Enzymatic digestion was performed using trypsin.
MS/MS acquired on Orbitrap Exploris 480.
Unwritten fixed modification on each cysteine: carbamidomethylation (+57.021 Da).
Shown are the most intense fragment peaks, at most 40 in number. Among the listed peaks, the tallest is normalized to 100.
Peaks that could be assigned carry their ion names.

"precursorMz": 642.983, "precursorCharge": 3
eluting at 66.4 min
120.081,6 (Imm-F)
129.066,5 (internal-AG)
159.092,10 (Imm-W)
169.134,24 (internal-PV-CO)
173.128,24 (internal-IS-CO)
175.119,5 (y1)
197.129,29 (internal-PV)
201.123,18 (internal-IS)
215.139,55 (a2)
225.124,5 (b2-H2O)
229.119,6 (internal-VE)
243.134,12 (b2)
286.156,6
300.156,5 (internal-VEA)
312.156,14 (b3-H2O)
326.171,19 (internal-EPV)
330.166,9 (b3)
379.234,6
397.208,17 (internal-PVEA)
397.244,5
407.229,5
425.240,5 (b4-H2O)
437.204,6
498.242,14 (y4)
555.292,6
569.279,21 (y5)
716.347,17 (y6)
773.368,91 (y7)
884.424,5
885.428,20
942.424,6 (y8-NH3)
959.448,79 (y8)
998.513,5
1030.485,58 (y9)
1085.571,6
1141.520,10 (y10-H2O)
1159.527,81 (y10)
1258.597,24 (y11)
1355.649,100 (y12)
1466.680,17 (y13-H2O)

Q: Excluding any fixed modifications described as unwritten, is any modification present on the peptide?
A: No, there is none to report.

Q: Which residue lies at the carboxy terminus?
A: Arginine, symbol R.

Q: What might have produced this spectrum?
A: EISLEPVEAWGFAGHER
Posterior probability: 99%

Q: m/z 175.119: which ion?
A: The annotation at m/z 175.119 is y1, which stands for the last residue (R), charge 1+.

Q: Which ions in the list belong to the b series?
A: b2 and b3.

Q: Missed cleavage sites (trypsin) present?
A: Missed sites: 0.

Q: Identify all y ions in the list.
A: y1, y4, y5, y6, y7, y8, y9, y10, y11 and y12.